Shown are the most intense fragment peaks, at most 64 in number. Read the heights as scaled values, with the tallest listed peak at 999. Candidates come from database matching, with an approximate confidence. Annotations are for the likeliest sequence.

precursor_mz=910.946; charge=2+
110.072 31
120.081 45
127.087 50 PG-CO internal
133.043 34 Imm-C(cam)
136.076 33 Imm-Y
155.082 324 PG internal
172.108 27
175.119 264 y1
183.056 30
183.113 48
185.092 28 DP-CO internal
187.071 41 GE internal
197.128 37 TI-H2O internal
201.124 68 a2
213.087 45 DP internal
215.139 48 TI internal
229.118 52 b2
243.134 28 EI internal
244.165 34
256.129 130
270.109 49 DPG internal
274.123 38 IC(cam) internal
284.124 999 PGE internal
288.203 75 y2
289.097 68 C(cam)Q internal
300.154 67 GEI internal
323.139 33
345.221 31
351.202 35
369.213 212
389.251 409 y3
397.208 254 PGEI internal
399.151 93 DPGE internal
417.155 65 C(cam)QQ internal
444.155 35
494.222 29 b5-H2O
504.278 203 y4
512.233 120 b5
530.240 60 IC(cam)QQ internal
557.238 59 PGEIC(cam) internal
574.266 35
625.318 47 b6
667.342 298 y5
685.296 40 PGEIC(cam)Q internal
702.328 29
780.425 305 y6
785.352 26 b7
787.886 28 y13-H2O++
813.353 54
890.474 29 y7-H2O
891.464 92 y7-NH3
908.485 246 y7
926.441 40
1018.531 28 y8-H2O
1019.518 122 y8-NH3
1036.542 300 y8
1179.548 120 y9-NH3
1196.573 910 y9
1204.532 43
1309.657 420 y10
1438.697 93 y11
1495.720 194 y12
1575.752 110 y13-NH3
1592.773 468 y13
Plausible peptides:
1. LDPGEIC(cam)QQLYDTIR (confidence 0.99)
Mods: carbamidomethylation on C7
Calculated mass: 1819.8774 Da
Backbone bonds with an ion: 13 of 14
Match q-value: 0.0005
Observed mass: 1819.877 Da
Residues whose order the peaks leave open: L1-D2

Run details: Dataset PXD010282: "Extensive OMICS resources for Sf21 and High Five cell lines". Species listed for the study: Spodoptera frugiperda and Trichoplusia ni. Recorded for this sample: strain: Sf21; material: cells; extract: tryptic peptides, high pH reversed-phase prefractionated; method: MaxQuant Andromeda peak list, HCD FTMS. Proteins were cut into peptides with trypsin. These are deconvoluted peaks, so an ion of higher charge, the precursor included, can appear at its 1+ m/z.